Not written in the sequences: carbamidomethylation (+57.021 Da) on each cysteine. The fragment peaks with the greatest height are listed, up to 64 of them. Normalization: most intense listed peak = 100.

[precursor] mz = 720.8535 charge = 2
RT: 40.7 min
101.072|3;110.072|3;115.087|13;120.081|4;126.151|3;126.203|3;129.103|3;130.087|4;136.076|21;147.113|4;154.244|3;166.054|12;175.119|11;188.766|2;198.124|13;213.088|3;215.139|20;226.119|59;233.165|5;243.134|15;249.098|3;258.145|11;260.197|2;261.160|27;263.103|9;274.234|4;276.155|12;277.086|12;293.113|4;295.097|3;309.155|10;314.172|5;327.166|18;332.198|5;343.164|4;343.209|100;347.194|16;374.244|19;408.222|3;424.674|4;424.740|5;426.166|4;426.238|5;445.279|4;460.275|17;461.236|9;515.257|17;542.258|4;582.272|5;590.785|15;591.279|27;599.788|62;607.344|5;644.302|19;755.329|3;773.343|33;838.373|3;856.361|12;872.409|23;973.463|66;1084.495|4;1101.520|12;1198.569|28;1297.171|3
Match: LEPQTVEEGDPAR (almost certain, 99%)
Molecular formula: C60H97N17O24
Mass error: +2.2 ppm
Explained intensity: 66%
Cleavages seen: 9 of 12
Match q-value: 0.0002
Precursor neutral mass: 1439.692 Da
Fragment ions: 101.072 imm. Q, 175.119 y1, 198.124 int(PQ-CO), 213.088 int(DP), 215.139 a2, 226.119 int(PQ), 243.134 b2, 309.155 int(PQT-H2O), 327.166 int(PQT), 343.209 y3, 426.238 int(PQTV), 515.257 y5, 542.258 y10-H2O²⁺, 590.785 y11-H2O²⁺, 591.279 y11-NH3²⁺, 599.788 y11²⁺, 644.302 y6, 755.329 y7-H2O, 773.343 y7, 872.409 y8, 973.463 y9, 1084.495 y10-NH3, 1101.520 y10, 1198.569 y11

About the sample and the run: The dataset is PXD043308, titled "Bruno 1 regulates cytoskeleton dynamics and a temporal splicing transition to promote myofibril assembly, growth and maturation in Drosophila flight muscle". The sample comes from Drosophila melanogaster. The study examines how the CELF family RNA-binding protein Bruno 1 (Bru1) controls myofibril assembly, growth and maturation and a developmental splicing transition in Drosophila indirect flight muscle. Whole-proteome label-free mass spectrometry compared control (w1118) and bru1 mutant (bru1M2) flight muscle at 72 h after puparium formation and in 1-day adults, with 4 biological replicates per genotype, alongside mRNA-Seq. The sample: material: flight muscle. Enzyme used for proteolysis: trypsin. Instrument and fragmentation method: Q Exactive HF, HCD.